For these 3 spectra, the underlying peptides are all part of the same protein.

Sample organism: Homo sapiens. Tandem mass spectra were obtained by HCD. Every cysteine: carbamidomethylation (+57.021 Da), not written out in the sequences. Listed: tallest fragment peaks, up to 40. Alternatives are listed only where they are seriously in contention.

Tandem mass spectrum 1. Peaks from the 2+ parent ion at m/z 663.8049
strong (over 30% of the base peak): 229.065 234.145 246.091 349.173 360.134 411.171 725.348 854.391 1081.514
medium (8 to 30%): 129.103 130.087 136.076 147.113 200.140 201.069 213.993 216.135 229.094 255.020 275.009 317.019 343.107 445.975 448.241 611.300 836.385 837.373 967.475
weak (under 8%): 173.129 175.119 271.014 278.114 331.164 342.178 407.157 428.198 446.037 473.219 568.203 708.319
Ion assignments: b2 (246.091) | y2 (234.145) | y7 (854.391) | y3 (349.173) | b3 (360.134) | b2-NH3 (229.065) | y6 (725.348) | y9 (1081.514) | y1-H2O (129.103) | y7-H2O (836.385) | y8 (967.475) | y4 (448.241) | y5 (611.300) | b3-NH3 (343.107) | immonium Y (136.076) | NN internal (229.094) | y1 (147.113) | y2-H2O (216.135) | y1-NH3 (130.087) | NY internal (278.114) | y3-H2O (331.164) | NNI internal (342.178) | y6-NH3 (708.319) | ENY internal (407.157) | b4 (473.219)
Sequence: MNNIENYVDSK
Confidence in the match: very high

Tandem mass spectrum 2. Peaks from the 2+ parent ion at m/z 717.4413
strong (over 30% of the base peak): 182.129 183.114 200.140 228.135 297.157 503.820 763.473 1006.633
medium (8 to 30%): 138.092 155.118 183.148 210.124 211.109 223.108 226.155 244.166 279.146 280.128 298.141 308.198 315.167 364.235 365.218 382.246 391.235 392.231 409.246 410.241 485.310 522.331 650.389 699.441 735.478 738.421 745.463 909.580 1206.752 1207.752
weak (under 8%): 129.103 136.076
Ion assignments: y9 (1006.633) | a2 (200.140) | b3-H2O (297.157) | y9++ (503.820) | b2 (228.135) | y2 (244.166) | PPLTIQ internal (650.389) | b2-H2O (210.124) | b4-H2O (410.241) | b3 (315.167) | b2-NH3 (211.109) | y8 (909.580) | LPP internal (308.198) | b3-NH3 (298.141) | y11 M+1 (1207.752) | y11 (1206.752) | y6 (699.441) | PPLTI internal (522.331) | PPLT internal (409.246) | y4 (485.310) | y2-H2O (226.155) | y1-H2O (129.103)
Sequence: QVSLPPLTIQLPK
Confidence in the match: very high

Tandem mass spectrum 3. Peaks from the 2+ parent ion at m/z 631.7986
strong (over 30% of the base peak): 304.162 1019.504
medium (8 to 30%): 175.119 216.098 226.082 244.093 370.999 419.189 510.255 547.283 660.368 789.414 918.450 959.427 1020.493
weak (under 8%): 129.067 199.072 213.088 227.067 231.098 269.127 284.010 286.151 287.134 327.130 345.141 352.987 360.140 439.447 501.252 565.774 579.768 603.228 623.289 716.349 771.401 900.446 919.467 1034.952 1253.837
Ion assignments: y2 (304.162) | y8 (1019.504) | b2 (244.093) | y1 (175.119) | y5 (660.368) | y6 (789.414) | a2 (216.098) | b2-H2O (226.082) | y7 (918.450) | y8++ (510.255) | y4 (547.283) | b8 (959.427) | y3 (419.189) | b3-H2O (327.130) | ETE internal (360.140) | y2-H2O (286.151) | y9-H2O++ (565.774) | y2-NH3 (287.134) | b5 (603.228) | prec-NH3++ (623.289) | y6-H2O (771.401) | ET internal (231.098) | y7-H2O (900.446) | b2-NH3 (227.067) | b3 (345.141) | ET-H2O internal (213.088) | y8-H2O++ (501.252)
Sequence: NETEEIKDER
Confidence in the match: very high

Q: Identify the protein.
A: Fibroleukin (FGL2, Q14314).

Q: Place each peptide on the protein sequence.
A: NETEEIKDER (25-34), QVSLPPLTIQLPK (58-70), MNNIENYVDSK (166-176).

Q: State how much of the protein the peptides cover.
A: 34/439 residues (8%).